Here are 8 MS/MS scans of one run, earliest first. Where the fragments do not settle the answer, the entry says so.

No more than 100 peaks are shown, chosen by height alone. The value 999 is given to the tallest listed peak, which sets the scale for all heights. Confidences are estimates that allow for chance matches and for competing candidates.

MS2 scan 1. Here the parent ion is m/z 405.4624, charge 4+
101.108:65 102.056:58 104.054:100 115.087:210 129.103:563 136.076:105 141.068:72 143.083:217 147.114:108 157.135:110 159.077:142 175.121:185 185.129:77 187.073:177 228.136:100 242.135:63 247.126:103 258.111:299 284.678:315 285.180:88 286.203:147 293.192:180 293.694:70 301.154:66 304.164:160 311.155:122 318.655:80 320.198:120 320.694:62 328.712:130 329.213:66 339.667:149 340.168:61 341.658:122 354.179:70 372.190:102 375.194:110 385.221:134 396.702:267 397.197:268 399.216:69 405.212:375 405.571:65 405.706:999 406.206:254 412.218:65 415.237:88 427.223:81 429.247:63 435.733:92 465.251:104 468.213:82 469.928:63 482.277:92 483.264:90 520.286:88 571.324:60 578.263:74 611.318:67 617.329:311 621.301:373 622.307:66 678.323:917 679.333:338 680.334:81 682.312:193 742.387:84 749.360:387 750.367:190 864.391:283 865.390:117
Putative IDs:
- KGDKAIAADAGAT(-h2o)YER	0.85
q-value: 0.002
Assigned peaks: y1 175.121; y2 304.164; y5 621.301; y5^2+ 311.155; y6 678.323; y6^2+ 339.667; y7 749.360; y8 864.391; y9^2+ 468.213; b3 301.154; b4 429.247; b9^2+ 435.733; b4-NH3 412.218; b5-H2O 482.277; b5-NH3 483.264; b5-NH3^2+ 242.135; b9-NH3^2+ 427.223; a1 101.108; internal-AAD 258.111; internal-GDKA 372.190; immonium E 102.056; immonium Y 136.076; y6^2+ isotope 340.168; y5 isotope 622.307; y7 isotope 750.367; y8 isotope 865.390

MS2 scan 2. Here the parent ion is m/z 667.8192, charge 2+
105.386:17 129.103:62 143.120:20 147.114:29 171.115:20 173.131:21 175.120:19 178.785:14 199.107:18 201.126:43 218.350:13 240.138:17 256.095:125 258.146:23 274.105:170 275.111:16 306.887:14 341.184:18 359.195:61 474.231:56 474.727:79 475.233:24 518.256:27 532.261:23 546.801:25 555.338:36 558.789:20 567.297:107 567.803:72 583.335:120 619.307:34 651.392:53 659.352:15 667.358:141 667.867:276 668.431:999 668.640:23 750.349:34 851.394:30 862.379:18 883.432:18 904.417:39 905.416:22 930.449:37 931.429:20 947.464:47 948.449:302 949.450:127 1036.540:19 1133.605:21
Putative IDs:
- ASDIPTMTGN(deam)AQK	0.70
- ASDIPTMTGNAQ(deam)K	0.25
Too few site-determining ions to place the modification firmly.
Assigned peaks, taking the likeliest candidate: y1 147.114; y5 518.256; y6 619.307; y7 750.349; y8 851.394; y9 948.449; y9^2+ 474.727; b3 274.105; y1-H2O 129.103; y2-NH3 258.146; y9-NH3 931.429; b3-H2O 256.095; internal-PT-CO 171.115; internal-PT 199.107; b3 isotope 275.111; y9^2+ isotope 475.233; y9 isotope 949.450

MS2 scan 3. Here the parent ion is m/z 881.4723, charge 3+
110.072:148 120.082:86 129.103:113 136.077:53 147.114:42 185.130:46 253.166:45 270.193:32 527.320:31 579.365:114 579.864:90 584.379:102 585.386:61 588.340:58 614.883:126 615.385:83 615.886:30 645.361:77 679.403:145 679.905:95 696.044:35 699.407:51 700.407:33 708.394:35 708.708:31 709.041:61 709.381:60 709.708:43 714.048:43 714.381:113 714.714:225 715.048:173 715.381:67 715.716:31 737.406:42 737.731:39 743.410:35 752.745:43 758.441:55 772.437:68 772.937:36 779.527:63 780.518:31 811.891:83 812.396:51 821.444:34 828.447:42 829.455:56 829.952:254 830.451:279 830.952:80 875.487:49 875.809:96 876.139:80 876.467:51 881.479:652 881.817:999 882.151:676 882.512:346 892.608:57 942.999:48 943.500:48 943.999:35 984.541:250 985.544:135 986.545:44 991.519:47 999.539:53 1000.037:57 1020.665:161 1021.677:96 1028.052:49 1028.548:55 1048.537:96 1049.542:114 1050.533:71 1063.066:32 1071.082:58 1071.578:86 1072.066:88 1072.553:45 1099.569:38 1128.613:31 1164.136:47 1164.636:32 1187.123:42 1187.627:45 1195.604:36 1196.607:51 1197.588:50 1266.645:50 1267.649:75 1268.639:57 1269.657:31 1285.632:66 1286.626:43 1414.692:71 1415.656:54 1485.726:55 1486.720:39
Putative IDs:
- LRPVSLILQHAEGEDPELGPGSTVK	0.90
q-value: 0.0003
Assigned peaks: y1 147.114; y6 588.340; y7 645.361; y8 758.441; y10 984.541; y11 1099.569; y13 1285.632; y14 1414.692; y15 1485.726; y16^2+ 811.891; y23^2+ 1187.123; b2 270.193; b7 779.527; b8 892.608; b9 1020.665; b10^2+ 579.365; b11^2+ 614.883; b12^2+ 679.403; b14^2+ 772.437; b15^2+ 829.952; b17^2+ 942.999; b18^2+ 999.539; b19^2+ 1028.052; y1-H2O 129.103; b2-NH3 253.166; b13-NH3^2+ 699.407; b15-NH3^2+ 821.444; prec-H2O^3+ 875.487; prec-NH3^3+ 875.809; prec^3+ 881.479; immonium H 110.072; b10^2+ isotope 579.864; b11^2+ isotope 615.385; b11^2+ 2nd isotope 615.886; b12^2+ isotope 679.905; b14^2+ isotope 772.937; y16^2+ isotope 812.396; b15^2+ isotope 830.451; b15^2+ 2nd isotope 830.952; prec-NH3^3+ isotope 876.139; prec-NH3^3+ 2nd isotope 876.467; prec^3+ isotope 881.817; prec^3+ 2nd isotope 882.151; b17^2+ isotope 943.500; b17^2+ 2nd isotope 943.999; y10 isotope 985.544; y10 2nd isotope 986.545; b18^2+ isotope 1000.037; b9 isotope 1021.677; b19^2+ isotope 1028.548; y23^2+ isotope 1187.627; y13 isotope 1286.626; y15 isotope 1486.720

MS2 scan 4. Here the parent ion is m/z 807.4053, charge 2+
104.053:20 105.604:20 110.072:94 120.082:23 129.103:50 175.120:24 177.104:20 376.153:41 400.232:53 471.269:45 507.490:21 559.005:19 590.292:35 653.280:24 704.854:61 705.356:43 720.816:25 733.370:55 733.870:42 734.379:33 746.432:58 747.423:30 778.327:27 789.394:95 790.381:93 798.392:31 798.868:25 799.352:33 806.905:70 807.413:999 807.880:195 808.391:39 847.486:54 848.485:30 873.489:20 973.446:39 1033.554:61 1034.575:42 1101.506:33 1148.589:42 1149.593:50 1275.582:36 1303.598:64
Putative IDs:
- FGPYDWTFKAPQR via the M+1 peak	0.99
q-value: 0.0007
Assigned peaks: y1 175.120; y3 400.232; y4 471.269; y6 746.432; y7 847.486; y8 1033.554; y9 1148.589; y11^2+ 704.854; y12^2+ 733.370; a2 177.104; prec-NH3^2+ 798.392; prec^2+ 806.905; internal-PYD 376.153; immonium F 120.082; y11^2+ isotope 705.356; y12^2+ isotope 733.870; prec^2+ isotope 807.413; y7 isotope 848.485; y9 isotope 1149.593

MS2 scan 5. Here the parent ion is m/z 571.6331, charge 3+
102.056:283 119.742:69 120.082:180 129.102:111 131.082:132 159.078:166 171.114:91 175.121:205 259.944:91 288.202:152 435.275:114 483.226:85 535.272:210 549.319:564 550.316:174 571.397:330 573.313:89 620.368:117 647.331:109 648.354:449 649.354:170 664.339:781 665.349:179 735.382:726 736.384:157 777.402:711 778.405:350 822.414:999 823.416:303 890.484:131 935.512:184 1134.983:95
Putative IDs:
- KWYGIELSADNFLR via the M+1 peak	0.90
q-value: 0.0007
Assigned peaks: y1 175.121; y2 288.202; y3 435.275; y4 549.319; y5 664.339; y6 735.382; y7 822.414; y8 935.512; b4 535.272; b5 648.354; b6 777.402; b7 890.484; y5-NH3 647.331; internal-SA-CO 131.082; internal-SA 159.078; internal-GI 171.114; immonium E 102.056; immonium F 120.082; b5 isotope 649.354; y6 isotope 736.384; b6 isotope 778.405; y7 isotope 823.416

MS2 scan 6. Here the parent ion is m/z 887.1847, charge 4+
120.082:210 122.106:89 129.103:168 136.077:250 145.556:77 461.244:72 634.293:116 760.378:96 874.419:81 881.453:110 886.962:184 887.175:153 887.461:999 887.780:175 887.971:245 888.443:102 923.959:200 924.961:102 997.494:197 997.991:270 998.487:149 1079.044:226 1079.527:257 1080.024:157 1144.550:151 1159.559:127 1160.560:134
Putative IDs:
- GFREIID(-h2o)GKHDELPEGAFYMVGDINEAVENAK	0.10
- GFREIIDGKHD(-h2o)ELPEGAFYMVGDINEAVENAK	0.10
Too few site-determining ions to place the modification firmly.
Assigned peaks, taking the likeliest candidate: y4 461.244; y7 760.378; y8 874.419; y11 1159.559; b17^2+ 923.959; b18^2+ 997.494; b19^2+ 1079.044; b20^2+ 1144.550; y1-H2O 129.103; immonium F 120.082; immonium Y 136.077; b18^2+ isotope 997.991; b18^2+ 2nd isotope 998.487; y11 isotope 1160.560

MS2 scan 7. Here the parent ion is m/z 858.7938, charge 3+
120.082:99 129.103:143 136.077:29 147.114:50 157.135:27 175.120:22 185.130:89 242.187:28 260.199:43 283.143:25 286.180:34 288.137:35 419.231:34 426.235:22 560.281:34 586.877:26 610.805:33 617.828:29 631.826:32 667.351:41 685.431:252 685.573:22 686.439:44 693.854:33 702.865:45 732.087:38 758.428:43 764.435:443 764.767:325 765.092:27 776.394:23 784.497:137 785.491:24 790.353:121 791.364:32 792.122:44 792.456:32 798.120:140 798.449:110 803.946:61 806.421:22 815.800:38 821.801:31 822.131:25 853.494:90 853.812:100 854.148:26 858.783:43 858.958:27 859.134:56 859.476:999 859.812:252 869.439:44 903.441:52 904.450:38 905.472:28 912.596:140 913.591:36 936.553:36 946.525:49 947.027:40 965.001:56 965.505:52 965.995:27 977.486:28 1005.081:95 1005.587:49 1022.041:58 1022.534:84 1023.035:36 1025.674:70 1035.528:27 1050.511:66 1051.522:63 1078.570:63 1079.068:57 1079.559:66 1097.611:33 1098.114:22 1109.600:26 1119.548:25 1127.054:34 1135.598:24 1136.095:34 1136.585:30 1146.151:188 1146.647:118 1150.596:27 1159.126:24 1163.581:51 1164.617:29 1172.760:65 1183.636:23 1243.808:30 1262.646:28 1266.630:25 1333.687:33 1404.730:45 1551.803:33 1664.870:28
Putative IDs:
- GTFIINPDGVLVSKEINFYNVGR plus a sodium ion in place of a proton (+21.982 Da), site not determined	0.40
Assigned peaks: y1 175.120; y7 869.439; y17^2+ 965.001; y18^2+ 1022.041; y19^2+ 1078.570; b4 419.231; b3-H2O 288.137; b21-NH3^2+ 1163.581; immonium F 120.082; immonium Y 136.077; y17^2+ isotope 965.505; y18^2+ isotope 1022.534; y18^2+ 2nd isotope 1023.035; y19^2+ isotope 1079.068

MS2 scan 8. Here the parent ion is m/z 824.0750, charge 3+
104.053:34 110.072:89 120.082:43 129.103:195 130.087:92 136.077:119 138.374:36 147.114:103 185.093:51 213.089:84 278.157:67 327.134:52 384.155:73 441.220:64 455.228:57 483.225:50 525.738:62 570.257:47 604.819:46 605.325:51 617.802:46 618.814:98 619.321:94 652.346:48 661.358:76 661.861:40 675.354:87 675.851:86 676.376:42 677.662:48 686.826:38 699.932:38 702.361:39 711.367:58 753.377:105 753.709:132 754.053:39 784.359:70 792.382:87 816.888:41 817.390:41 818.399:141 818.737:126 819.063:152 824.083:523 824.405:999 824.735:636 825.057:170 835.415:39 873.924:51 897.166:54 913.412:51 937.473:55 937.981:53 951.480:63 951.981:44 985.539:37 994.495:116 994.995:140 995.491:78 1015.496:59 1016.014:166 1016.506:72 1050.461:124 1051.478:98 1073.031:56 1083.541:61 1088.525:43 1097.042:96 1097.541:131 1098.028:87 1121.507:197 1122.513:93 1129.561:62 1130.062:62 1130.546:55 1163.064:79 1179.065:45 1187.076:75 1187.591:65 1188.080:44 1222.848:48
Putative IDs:
- PDNGVNKLFNHLAHEVDEYMK	0.99
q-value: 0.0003
Assigned peaks: y1 147.114; y2 278.157; y3 441.220; y4 570.257; y6 784.359; y7 913.412; y8 1050.461; y8^2+ 525.738; y9 1121.507; y10^2+ 617.802; y13^2+ 816.888; y15^2+ 937.473; y16^2+ 994.495; y19^2+ 1129.561; y19^3+ 753.377; y20^2+ 1187.076; b2 213.089; b3 327.134; b4 384.155; b5 483.225; b11^2+ 618.814; b12^2+ 675.354; b18^2+ 1015.496; b19^2+ 1097.042; y1-H2O 129.103; y1-NH3 130.087; b13-NH3^2+ 702.361; b15-NH3^2+ 835.415; b19-NH3^2+ 1088.525; a2 185.093; a5 455.228; prec-NH3^3+ 818.399; immonium M 104.053; immonium H 110.072; immonium F 120.082; immonium Y 136.077; b12^2+ isotope 675.851; y19^3+ isotope 753.709; y13^2+ isotope 817.390; prec-NH3^3+ isotope 818.737; y15^2+ isotope 937.981; y16^2+ isotope 994.995; y16^2+ 2nd isotope 995.491; b19^2+ isotope 1097.541; y9 isotope 1122.513; y19^2+ isotope 1130.062

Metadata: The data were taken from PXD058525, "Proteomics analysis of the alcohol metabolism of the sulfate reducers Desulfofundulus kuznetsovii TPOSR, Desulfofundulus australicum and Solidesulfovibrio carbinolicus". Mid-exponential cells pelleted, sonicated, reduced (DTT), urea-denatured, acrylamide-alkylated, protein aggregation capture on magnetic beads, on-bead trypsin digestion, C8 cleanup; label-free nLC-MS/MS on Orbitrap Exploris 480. Experimental condition: material: cells; genotype: wild type; treatment: electron donor: ethanol; dose: 20 mM; medium: sulfate basal medium with cobalt and vitamin B12; time: mid-exponential phase. Digest: trypsin. Recorded with HCD fragmentation (instrument: Orbitrap Exploris 480).